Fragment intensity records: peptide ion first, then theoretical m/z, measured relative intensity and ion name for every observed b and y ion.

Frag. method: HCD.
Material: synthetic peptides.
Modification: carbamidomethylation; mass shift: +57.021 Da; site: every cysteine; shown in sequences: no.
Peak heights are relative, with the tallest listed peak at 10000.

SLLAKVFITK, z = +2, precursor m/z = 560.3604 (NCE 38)
<peaks>
147.113 (5200) = y1;
201.123 (10000) = b2;
248.160 (5898) = y2;
314.207 (3401) = b3;
361.245 (1801) = y3;
368.242 (600) = y6++;
385.245 (1300) = b4;
403.760 (900) = y7++;
460.302 (2100) = y8++;
508.313 (4600) = y4;
513.340 (600) = b5;
516.844 (600) = y9++;
607.381 (4600) = y5;
612.408 (1801) = b6;
735.476 (3601) = y6;
759.476 (1700) = b7;
806.513 (6499) = y7;
872.560 (600) = b8;
919.598 (3899) = y8
</peaks>

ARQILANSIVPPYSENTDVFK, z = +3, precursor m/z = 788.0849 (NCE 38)
<peaks>
147.113 (3201) = y1;
197.128 (900) = y3++;
294.181 (3501) = y2;
356.204 (600) = b3;
384.230 (400) = b7++;
393.250 (1100) = y3;
427.746 (2800) = b8++;
469.288 (1600) = b4;
508.277 (700) = y4;
582.372 (2700) = b5;
600.283 (2100) = y10++;
609.324 (700) = y5;
648.809 (3701) = y11++;
653.409 (2900) = b6;
723.367 (1000) = y6;
767.452 (3101) = b7;
852.410 (800) = y7;
854.484 (10000) = b8;
967.568 (6299) = b9;
1066.637 (4299) = b10;
1102.505 (1899) = y9;
1199.558 (3201) = y10;
1296.611 (4800) = y11
</peaks>

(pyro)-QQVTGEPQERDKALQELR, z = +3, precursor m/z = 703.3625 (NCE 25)
<peaks>
175.119 (400) = y1;
240.098 (3301) = b2;
288.203 (2100) = y2;
339.166 (2700) = b3;
417.246 (100) = y3;
429.264 (700) = y7++;
440.214 (3101) = b4;
497.235 (800) = b5;
545.304 (400) = y4;
564.828 (600) = y9++;
626.278 (600) = b6;
629.349 (300) = y10++;
658.388 (500) = y5;
693.378 (200) = y11++;
725.850 (400) = b13++;
729.425 (700) = y6;
741.905 (10000) = y12++;
806.426 (900) = y13++;
834.937 (5498) = y14++;
857.520 (100) = y7;
885.461 (5200) = y15++;
910.942 (500) = b16++;
934.995 (1000) = y16++;
1251.560 (200) = b11
</peaks>

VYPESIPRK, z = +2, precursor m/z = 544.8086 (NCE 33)
<peaks>
147.113 (1100) = y1;
263.139 (700) = b2;
365.216 (200) = y6++;
400.267 (1100) = y3;
413.743 (10000) = y7++;
495.274 (800) = y8++;
600.383 (3799) = y5;
729.425 (2500) = y6;
826.478 (6401) = y7;
942.504 (200) = b8;
989.541 (100) = y8
</peaks>

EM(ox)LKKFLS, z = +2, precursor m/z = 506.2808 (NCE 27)
<peaks>
106.050 (1428) = y1;
219.134 (3572) = y2;
277.085 (2856) = b2;
390.169 (714) = b3;
441.760 (3572) = y7++;
453.760 (10000) = b7++;
494.297 (2856) = y4;
622.392 (3572) = y5;
646.359 (1428) = b5;
735.476 (6431) = y6;
793.428 (2856) = b6
</peaks>

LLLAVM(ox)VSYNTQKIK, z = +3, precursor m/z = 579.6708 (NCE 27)
<peaks>
147.113 (200) = y1;
227.175 (2800) = b2;
260.197 (200) = y2;
340.259 (400) = b3;
388.292 (100) = y3;
411.297 (100) = b4;
540.806 (100) = y9++;
614.324 (1100) = y10++;
663.858 (2100) = y11++;
699.376 (3301) = y12++;
731.441 (300) = y6;
755.919 (10000) = y13++;
812.461 (1600) = y14++;
894.504 (400) = y7;
981.536 (1100) = y8;
1080.605 (600) = y9;
1227.640 (200) = y10
</peaks>

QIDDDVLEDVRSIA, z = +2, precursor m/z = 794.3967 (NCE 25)
<peaks>
203.139 (500) = y2;
242.150 (9902) = b2;
290.171 (300) = y3;
357.177 (2200) = b3;
446.272 (3899) = y4;
472.204 (1700) = b4;
545.341 (4500) = y5;
587.231 (2300) = b5;
649.815 (1100) = b11++;
660.367 (4700) = y6;
686.299 (2900) = b6;
693.331 (4299) = b12++;
749.873 (3000) = b13++;
789.410 (7100) = y7;
799.383 (1200) = b7;
902.494 (10000) = y8;
928.426 (700) = b8;
1001.563 (2400) = y9;
1043.453 (800) = b9;
1116.589 (1700) = y10;
1142.521 (500) = b10;
1231.616 (1700) = y11;
1298.622 (500) = b11;
1346.643 (9302) = y12;
1385.654 (400) = b12
</peaks>

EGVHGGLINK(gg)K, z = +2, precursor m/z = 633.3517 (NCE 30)
<peaks>
147.113 (1200) = y1;
187.071 (900) = b2;
286.140 (200) = b3;
389.251 (1899) = y2;
423.199 (2500) = b4;
480.220 (800) = b5;
490.785 (10000) = y8++;
503.294 (2300) = y3;
537.242 (300) = b6;
540.320 (700) = y9++;
560.299 (700) = b10++;
568.830 (1400) = y10++;
650.326 (1100) = b7;
729.462 (600) = y5;
763.410 (1100) = b8;
786.483 (2000) = y6;
843.505 (6899) = y7;
877.453 (1000) = b9;
980.564 (1100) = y8;
1119.591 (600) = b10
</peaks>

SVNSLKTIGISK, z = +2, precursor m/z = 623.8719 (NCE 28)
<peaks>
147.113 (2300) = y1;
187.108 (3301) = b2;
234.145 (6201) = y2;
301.151 (1200) = b3;
347.229 (500) = y3;
388.183 (1400) = b4;
404.250 (2000) = y4;
430.284 (100) = y8++;
473.800 (1000) = y9++;
501.267 (900) = b5;
517.334 (900) = y5;
530.822 (10000) = y10++;
580.356 (1200) = y11++;
618.382 (3501) = y6;
629.362 (200) = b6;
730.409 (600) = b7;
746.477 (3701) = y7;
843.493 (600) = b8;
859.561 (1600) = y8;
900.515 (1100) = b9;
946.593 (2200) = y9;
1013.599 (1600) = b10;
1060.636 (3601) = y10;
1100.631 (500) = b11
</peaks>

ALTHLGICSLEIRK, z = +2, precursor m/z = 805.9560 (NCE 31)
<peaks>
147.113 (100) = y1;
185.128 (800) = b2;
286.176 (300) = b3;
303.214 (600) = y2;
416.298 (2100) = y3;
423.235 (4299) = b4;
536.319 (3601) = b5;
545.341 (400) = y4;
593.341 (1400) = b6;
594.842 (300) = y10++;
654.853 (300) = b12++;
658.425 (300) = y5;
663.372 (3999) = y11++;
706.425 (1100) = b7;
713.895 (2900) = y12++;
732.903 (700) = b13++;
745.457 (700) = y6;
770.437 (400) = y13++;
866.455 (200) = b8;
905.487 (2800) = y7;
953.487 (100) = b9;
1018.571 (1100) = y8;
1066.571 (100) = b10;
1075.593 (10000) = y9;
1188.677 (4199) = y10;
1195.614 (700) = b11;
1308.698 (200) = b12;
1325.736 (700) = y11;
1426.783 (300) = y12
</peaks>

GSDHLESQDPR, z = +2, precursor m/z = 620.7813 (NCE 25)
<peaks>
272.172 (10000) = y2;
397.147 (300) = b4;
491.241 (300) = y8++;
510.231 (600) = b5;
602.289 (300) = y5;
639.273 (500) = b6;
726.305 (100) = b7;
731.332 (400) = y6;
844.416 (300) = y7;
854.364 (100) = b8;
969.391 (6201) = b9
</peaks>

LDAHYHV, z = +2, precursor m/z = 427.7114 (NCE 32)
<peaks>
118.086 (1899) = y1;
229.118 (4600) = b2;
255.145 (10000) = y2;
278.137 (3799) = y4++;
300.155 (200) = b3;
313.656 (4600) = y5++;
369.172 (1200) = b6++;
371.169 (3899) = y6++;
418.208 (6499) = y3;
437.214 (1400) = b4;
555.267 (2700) = y4;
600.278 (1300) = b5;
626.305 (3799) = y5;
737.337 (700) = b6;
741.331 (6001) = y6
</peaks>